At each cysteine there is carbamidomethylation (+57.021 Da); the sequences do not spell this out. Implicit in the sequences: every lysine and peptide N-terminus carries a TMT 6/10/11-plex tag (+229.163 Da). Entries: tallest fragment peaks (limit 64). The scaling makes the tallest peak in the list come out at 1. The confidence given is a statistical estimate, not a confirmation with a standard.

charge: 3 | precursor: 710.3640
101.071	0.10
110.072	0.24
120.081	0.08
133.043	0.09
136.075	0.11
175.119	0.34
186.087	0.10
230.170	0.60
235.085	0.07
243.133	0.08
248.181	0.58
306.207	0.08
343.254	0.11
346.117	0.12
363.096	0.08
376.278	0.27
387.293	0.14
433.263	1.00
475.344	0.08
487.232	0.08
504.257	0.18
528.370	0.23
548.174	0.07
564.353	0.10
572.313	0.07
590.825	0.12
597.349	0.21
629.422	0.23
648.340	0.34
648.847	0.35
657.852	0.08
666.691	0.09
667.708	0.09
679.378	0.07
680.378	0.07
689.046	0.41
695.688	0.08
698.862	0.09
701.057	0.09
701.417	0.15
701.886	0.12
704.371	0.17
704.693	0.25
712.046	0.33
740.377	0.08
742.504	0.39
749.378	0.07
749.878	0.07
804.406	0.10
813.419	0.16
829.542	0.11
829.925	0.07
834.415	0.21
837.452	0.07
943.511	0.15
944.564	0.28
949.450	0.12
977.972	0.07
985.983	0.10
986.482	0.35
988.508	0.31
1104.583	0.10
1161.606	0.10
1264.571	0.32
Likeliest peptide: KYDWEDTTQPMTR (0.99)
Calculated monoisotopic mass: 2128.0665 Da
Precursor mass error: +1.7 ppm
Backbone bonds with an ion: 7 of 12
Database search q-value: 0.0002
Taxon: Rattus norvegicus
Order not fixed by the main ion series: K1-D3, W4-E5, P10-T12
Annotation: {"175.119": "y1", "504.257": "y4", "834.415": "y7", "949.450": "y8", "1264.571": "y10", "433.263": "b3++", "590.825": "b5++", "648.340": "b6++", "698.862": "b7++", "749.378": "b8++", "813.419": "b9++", "977.972": "b12++", "487.232": "y4-NH3", "740.377": "b8-H2O++", "804.406": "b9-H2O++", "704.371": "prec-H2O+++", "704.693": "prec-NH3+++", "101.071": "imm(Q)", "136.075": "imm(Y)", "230.170": "whole tag", "648.847": "b6++ isotope", "749.878": "b8++ isotope"}

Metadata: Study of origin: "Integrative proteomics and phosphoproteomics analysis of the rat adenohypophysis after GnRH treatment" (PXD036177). The sample material stems from Rattus norvegicus. Sample conditions: material: adenohypophysis; multiplexed conditions: negative control and GnRH (gonadorelin) treated. Digestion enzyme: trypsin. Data were collected with HCD fragmentation on Q Exactive HF.